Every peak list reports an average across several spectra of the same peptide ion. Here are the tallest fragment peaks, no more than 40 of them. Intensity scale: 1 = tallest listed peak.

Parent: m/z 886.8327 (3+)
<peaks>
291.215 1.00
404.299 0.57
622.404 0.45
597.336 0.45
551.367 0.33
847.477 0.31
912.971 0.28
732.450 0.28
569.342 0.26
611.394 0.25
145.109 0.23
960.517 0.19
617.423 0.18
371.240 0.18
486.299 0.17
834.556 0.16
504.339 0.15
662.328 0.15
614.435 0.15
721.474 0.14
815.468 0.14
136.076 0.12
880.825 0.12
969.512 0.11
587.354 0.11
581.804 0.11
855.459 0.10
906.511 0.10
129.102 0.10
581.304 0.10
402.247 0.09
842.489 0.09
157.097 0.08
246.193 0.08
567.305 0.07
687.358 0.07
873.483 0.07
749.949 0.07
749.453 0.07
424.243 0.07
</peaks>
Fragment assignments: 291.215 -> y1 +K[+144.1021] | 404.299 -> y2 +L | 551.367 -> y3 +F | 622.404 -> y4 +A | 721.474 -> y5 +V | 834.556 -> y6 +L | 611.394 -> y8^2+ +K[+144.1021]D | 749.453 -> y10^2+ +FE | 906.511 -> y13^2+ +EGQ | 504.339 -> b2 +[+144.1021]-SK[+144.1021] | 617.423 -> b3 +I | 732.450 -> b4 +D | 847.477 -> b5 +D | 424.243 -> b5^2+ | 581.304 -> b8^2+ +EGQ | 855.459 -> b11^2+ +FEK[+144.1021] | 912.971 -> b12^2+ +D | 969.512 -> b13^2+ +L | 960.517 -> b13-H2O^2+ | 880.825 -> precursor-H2O^3+ | 402.247 -> int EK[+144.1021] | 145.109 -> intact tag | 581.804 -> b8^2+ M+1 | 749.949 -> y10^2+ M+1
Interpretation: [+144.1021]-SK[+144.1021]IDDEGQFEK[+144.1021]DLVAFLK[+144.1021]
ID confidence: 99%
Backbone bonds with an ion: 13 of 17

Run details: The origin of the sample is Plasmodium falciparum. Note that fragmentation was by HCD.